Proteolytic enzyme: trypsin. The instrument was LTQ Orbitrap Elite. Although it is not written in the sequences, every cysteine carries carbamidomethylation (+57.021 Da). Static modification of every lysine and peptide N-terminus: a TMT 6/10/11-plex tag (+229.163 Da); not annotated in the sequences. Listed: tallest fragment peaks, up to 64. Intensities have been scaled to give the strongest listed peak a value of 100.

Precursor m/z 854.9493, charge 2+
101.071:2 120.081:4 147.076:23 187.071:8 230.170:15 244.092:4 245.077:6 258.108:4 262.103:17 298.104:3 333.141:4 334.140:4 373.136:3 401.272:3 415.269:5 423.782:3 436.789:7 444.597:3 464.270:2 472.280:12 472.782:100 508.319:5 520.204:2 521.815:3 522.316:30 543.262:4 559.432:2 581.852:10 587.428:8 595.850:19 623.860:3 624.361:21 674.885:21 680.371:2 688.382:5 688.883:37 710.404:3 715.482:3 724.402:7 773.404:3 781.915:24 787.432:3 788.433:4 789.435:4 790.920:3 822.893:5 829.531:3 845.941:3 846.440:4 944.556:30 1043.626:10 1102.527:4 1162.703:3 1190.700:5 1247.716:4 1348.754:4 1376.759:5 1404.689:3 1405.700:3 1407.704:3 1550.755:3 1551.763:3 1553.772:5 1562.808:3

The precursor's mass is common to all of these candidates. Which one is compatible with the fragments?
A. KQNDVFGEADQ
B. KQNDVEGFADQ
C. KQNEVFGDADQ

Chosen: A (KQNDVFGEADQ).

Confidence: very strong, 99%
Ions assigned:
ion	m/z
Q immonium	101.07
F immonium	120.08
y1	147.08
internal GE	187.07
whole tag	230.17
y2-H2O	244.09
y2-NH3	245.08
internal GEA	258.11
y2	262.10
y3	333.14
internal FGE	334.14
internal GEAD	373.14
b5²⁺	522.32
a1	559.43
b1	587.43
b6²⁺	595.85
b7²⁺	624.36
b8-NH3²⁺	680.37
b8²⁺	688.88
b2	715.48
b9²⁺	724.40
b10-NH3²⁺	773.40
b10²⁺	781.92
b3	829.53
precursor-H2O²⁺	845.94
precursor-NH3²⁺	846.44
b4	944.56
b5	1043.63
a6	1162.70
b6	1190.70
b7	1247.72
a8	1348.75
b8	1376.76
b10	1562.81